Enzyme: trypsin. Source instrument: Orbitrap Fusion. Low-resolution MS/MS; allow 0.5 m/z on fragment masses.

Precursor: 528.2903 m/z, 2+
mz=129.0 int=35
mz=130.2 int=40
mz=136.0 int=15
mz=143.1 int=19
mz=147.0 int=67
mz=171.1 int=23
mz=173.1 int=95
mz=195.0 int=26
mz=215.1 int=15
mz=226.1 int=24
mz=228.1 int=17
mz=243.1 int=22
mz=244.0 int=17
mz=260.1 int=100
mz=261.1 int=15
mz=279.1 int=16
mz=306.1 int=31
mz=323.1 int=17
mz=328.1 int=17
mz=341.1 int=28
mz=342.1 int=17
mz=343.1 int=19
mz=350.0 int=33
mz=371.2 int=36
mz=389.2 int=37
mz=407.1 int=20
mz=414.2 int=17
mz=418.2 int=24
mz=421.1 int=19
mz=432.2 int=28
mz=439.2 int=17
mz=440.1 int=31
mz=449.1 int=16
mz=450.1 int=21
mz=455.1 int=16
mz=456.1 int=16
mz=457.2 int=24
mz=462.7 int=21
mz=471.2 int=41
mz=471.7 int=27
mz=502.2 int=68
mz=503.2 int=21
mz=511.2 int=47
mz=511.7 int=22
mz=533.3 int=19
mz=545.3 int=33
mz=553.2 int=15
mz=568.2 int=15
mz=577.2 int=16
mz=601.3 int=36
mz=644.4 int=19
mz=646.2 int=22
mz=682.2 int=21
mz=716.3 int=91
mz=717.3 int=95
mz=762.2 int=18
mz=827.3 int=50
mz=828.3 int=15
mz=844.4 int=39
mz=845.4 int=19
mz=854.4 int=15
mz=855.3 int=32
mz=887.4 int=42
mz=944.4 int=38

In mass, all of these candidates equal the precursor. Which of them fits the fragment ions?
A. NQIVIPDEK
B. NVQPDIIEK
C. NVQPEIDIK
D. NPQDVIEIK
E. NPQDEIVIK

Option D. The b and y ions that match come to 7 for A, 6 for B, 6 for C, 9 for D and 7 for E.

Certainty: near certain, 99%
Peak annotations: 147.0 (y1 +K) | 260.1 (y2 +I) | 389.2 (y3 +E) | 502.2 (y4 +I) | 601.3 (y5 +V) | 716.3 (y6 +D) | 844.4 (y7 +Q) | 471.2 (y8^2+ +P) | 455.1 (b4) | 129.0 (y1-H2O) | 243.1 (y2-NH3) | 195.0 (b2-NH3) | 323.1 (b3-NH3) | 503.2 (y4 isotope) | 845.4 (y7 isotope)